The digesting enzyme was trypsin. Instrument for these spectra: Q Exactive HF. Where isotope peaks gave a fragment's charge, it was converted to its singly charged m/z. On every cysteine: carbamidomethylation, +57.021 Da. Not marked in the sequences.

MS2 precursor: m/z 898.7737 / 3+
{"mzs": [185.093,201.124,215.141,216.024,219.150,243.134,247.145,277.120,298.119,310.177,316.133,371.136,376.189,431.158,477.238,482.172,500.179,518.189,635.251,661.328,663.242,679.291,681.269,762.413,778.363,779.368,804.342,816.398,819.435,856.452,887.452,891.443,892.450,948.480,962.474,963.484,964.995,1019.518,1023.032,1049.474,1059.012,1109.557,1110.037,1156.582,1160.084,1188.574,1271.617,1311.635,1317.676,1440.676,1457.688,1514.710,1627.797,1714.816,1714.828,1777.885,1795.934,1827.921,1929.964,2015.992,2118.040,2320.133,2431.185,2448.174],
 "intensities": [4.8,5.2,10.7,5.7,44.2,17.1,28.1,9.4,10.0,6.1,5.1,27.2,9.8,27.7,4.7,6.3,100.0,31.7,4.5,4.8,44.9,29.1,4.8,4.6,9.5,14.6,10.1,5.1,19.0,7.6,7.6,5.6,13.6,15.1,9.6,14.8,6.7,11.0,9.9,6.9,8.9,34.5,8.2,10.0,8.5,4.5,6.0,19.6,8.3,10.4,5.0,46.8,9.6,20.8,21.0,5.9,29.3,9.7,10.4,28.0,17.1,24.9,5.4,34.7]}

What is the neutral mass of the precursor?
2693.299 Da; that is (m/z − 1.00728) times 3.

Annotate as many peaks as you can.
310.177 y(2) +YK, 762.413 y(6), 819.435 y(7) +G, 948.480 y(8) +E, 1019.518 y(9) +A, 1156.582 y(10) +H, 1271.617 y(11) +D, 1457.688 y(12) +W, 1514.710 y(13) +G, 1627.797 y(14) +I, 1714.816 y(15) +S, 1827.921 y(16) +I, 964.995 y(17)++ +T, 2015.992 y(18) +S, 1059.012 y(19)++ +T, 1109.557 y(20)++ +T, 1160.084 y(21)++ +T, 2448.174 y(22) +E, 247.145 b(2) +VF, 376.189 b(3) +E, 477.238 b(4) +T, 1440.676 y(12)-NH3, 2431.185 y(22)-NH3, 661.328 b(6)-H2O, 962.474 b(9)-H2O, 219.150 a(2), 201.124 internal IS, 215.141 internal TI, 277.120 internal FE

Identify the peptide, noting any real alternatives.
VFETTTSTISIGWDHAEGPVQQYK (prob. 0.99)

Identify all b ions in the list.
b2, b3 and b4.

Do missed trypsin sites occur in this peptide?
Count: 0.